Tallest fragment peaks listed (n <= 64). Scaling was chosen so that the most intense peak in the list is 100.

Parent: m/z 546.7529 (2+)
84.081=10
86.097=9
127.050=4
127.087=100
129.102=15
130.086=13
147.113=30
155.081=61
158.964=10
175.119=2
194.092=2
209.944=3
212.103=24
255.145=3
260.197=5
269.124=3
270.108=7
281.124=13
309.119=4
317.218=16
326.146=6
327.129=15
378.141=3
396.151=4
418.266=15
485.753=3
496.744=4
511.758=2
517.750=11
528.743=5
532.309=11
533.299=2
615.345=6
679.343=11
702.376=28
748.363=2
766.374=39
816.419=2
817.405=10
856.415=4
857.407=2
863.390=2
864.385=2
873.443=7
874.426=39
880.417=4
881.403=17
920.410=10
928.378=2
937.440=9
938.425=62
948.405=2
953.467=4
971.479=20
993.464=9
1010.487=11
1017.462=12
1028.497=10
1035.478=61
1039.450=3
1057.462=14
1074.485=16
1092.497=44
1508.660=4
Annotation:
84.081,imm. K-NH3
86.097,imm. L/I
127.087,a2
129.102,y1-H2O
130.086,y1-NH3
147.113,y1
155.081,b2
194.092,b3-H2O
212.103,b3
260.197,y2
270.108,internal PGN[Deamidated]
309.119,b4-H2O
317.218,y3
327.129,b4
396.151,b5-H2O
418.266,y4
532.309,y5
615.345,y6-CH4SO
679.343,y6
702.376,y7-CH4SO
748.363,y7-H2O
766.374,y7
817.405,y8-CH4SO
863.390,y8-H2O
874.426,y9-CH4SO
881.403,y8
920.410,y9-H2O
928.378,b10-H2O
938.425,y9
971.479,y10-CH4SO
1017.462,y10-H2O
1035.478,y10
1092.497,precursor
Candidates, best first:
1. GPGN[Deamidated]SM[Oxidation]NTGLK [0.99]
Modified residues: deamidation on N4 and oxidation on M6
Precursor error: -0.4 ppm
Matched intensity: 80%
Precursor neutral mass: 1091.491 Da

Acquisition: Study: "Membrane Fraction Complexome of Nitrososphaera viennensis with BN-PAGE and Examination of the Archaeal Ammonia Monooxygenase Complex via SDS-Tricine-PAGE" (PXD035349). Organism(s): Nitrososphaera viennensis EN76. Sample conditions: strain: EN76; material: membrane fraction; medium: freshwater medium with ammonium chloride and pyruvate; setting: continuous bioreactor culture; extract: n-dodecyl-beta-D-maltoside solubilised membrane proteins, gel bands. Peptides were produced with trypsin as the protease. The data come from Q Exactive HF. Note that fragments of known charge are reported as if singly charged.